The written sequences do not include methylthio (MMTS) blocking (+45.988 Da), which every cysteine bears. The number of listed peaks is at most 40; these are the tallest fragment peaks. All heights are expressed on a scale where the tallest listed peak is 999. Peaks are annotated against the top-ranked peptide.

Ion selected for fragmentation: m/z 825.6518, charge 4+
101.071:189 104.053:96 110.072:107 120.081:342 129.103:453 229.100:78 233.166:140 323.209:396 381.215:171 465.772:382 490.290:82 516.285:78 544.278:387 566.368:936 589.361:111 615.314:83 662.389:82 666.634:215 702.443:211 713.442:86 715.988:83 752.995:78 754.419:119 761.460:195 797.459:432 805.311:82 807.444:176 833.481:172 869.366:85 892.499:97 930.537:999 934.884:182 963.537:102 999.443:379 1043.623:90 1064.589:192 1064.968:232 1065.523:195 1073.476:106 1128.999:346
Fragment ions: y8 930.537; y1-18 129.103; y8^2 465.772; b17^2 999.443; b19^2 1128.999; imm(F) 120.081; b18^2 1064.968; b17^3 666.634; y6 702.443; imm(Q) 101.071; y14-18^2 807.444; y7 833.481; a2 233.166; y5 589.361; imm(H) 110.072; imm(M) 104.053; y9 1043.623; b15-18^2 869.366; y4 490.290; int(PM) 229.100; b19^3 752.995
Likeliest peptide: LFKPMDHDTDMAEHSLEMQLPMLVETLK - very likely, 90%
PTMs: none; Calculated mass: 3298.5746 Da; Error: +1.1 ppm; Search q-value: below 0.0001; From protein: MEMO1 family protein MHO1 (MHO1, P47085); Residues: 125-152; Organism: Saccharomyces cerevisiae; Neutral mass: 3298.578 Da; Order taken from the database: L1-E17, E25-K28

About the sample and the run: The sample was sourced from Saccharomyces cerevisiae. Recorded for this sample: material: mitochondria; method: Orbitrap Exploris 480, DDA positive mode. Proteolytic enzyme: trypsin.